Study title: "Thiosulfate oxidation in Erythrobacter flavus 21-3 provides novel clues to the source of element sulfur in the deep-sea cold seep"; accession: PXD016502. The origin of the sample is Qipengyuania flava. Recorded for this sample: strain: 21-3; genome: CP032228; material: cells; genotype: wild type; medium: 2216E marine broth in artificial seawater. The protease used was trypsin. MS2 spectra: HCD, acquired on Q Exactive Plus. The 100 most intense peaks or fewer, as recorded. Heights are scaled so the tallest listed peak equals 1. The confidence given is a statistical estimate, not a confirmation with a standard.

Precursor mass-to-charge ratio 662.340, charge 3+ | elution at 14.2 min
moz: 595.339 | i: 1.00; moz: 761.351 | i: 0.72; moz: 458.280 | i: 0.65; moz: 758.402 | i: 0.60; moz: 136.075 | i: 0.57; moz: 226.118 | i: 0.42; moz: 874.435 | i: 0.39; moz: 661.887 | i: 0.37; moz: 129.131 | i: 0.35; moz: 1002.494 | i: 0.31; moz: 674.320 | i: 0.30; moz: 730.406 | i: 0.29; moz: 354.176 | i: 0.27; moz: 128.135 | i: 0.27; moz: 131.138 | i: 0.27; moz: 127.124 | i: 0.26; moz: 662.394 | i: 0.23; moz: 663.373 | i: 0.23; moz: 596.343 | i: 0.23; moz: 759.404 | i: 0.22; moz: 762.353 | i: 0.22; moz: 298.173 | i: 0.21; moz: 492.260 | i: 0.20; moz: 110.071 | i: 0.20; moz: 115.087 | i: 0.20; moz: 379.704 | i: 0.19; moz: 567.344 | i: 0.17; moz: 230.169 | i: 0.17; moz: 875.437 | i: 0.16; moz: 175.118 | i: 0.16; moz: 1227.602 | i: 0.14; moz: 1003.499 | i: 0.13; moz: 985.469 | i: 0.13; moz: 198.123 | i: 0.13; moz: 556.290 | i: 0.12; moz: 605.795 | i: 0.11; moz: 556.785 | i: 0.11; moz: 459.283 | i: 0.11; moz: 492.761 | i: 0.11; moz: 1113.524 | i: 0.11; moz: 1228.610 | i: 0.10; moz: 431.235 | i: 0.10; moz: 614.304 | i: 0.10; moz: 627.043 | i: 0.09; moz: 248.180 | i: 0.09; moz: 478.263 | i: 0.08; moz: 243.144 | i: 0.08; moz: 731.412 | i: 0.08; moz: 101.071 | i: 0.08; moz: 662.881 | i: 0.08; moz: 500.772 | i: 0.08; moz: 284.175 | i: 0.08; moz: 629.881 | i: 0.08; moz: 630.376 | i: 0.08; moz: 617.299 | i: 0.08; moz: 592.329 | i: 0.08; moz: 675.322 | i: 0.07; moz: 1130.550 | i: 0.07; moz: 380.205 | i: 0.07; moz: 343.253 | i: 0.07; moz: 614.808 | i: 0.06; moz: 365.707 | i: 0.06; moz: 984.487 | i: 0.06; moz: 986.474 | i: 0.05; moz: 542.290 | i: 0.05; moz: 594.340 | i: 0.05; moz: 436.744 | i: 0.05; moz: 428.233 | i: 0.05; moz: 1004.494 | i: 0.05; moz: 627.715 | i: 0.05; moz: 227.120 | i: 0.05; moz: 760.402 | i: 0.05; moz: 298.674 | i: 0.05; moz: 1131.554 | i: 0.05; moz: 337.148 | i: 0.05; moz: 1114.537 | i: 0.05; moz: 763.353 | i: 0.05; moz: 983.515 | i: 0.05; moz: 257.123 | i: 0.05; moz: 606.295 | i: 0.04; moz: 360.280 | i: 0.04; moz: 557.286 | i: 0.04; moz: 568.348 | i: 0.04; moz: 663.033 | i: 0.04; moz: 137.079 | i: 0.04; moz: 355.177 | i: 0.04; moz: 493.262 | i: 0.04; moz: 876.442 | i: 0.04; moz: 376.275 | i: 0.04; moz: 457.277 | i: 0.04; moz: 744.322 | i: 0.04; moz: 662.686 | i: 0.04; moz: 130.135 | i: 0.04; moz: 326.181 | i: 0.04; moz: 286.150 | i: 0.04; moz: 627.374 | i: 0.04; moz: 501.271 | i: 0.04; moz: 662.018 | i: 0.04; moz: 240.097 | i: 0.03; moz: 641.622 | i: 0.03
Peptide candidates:
#1 [+229.1629]-LDHYPQQLSGGEQQR (99%)
Modified residues: a TMT 6/10/11-plex tag on the N-terminus
Calculated monoisotopic mass: 1983.9965 Da
Precursor neutral mass: 1983.998 Da
Order not fixed by the main ion series: G11-E12
Annotation:
* 595.339 = b3
* 761.351 = y7
* 458.280 = b2
* 758.402 = b4
* 136.075 = Imm-Y
* 226.118 = internal PQ
* 874.435 = y8
* 129.131 = tag reporter
* 1002.494 = y9
* 674.320 = y6
* 730.406 = a4
* 354.176 = internal PQQ
* 128.135 = tag reporter
* 131.138 = tag reporter
* 127.124 = tag reporter
* 596.343 = b3 M+1
* 759.404 = b4 M+1
* 762.353 = y7 M+1
* 298.173 = b3²⁺
* 492.260 = b6²⁺
* 110.071 = Imm-H
* 379.704 = b4²⁺
* 567.344 = a3
* 230.169 = whole tag
* 875.437 = y8 M+1
* 175.118 = y1
* 1227.602 = y11
* 1003.499 = y9 M+1
* 985.469 = y9-NH3
* 198.123 = internal PQ-CO
* 556.290 = b7²⁺
* 605.795 = y11-NH3²⁺
* 459.283 = b2 M+1
* 492.761 = b6²⁺ M+1
* 1113.524 = y10-NH3
* 1228.610 = y11 M+1
* 431.235 = y3
* 614.304 = y11²⁺
* 731.412 = a4 M+1
* 101.071 = Imm-Q
* 617.299 = y5
* 675.322 = y6 M+1
* 1130.550 = y10
* 380.205 = b4²⁺ M+1
* 343.253 = b1
* 614.808 = y11²⁺ M+1
* 984.487 = y9-H2O
* 986.474 = y9-NH3 M+1
* 428.233 = b5²⁺
* 1004.494 = y9 M+2
* 227.120 = internal PQ M+1
* 760.402 = b4 M+2
* 298.674 = b3²⁺ M+1
* 1131.554 = y10 M+1
* 1114.537 = y10-NH3 M+1
* 763.353 = y7 M+2
* 983.515 = b6
* 257.123 = internal QQ
* 606.295 = y11-NH3²⁺ M+1
* 568.348 = a3 M+1
* 137.079 = Imm-Y M+1
* 355.177 = internal PQQ M+1
* 493.262 = b6²⁺ M+2
* 876.442 = y8 M+2
* 744.322 = y7-NH3
* 130.135 = tag reporter
* 286.150 = y2-NH3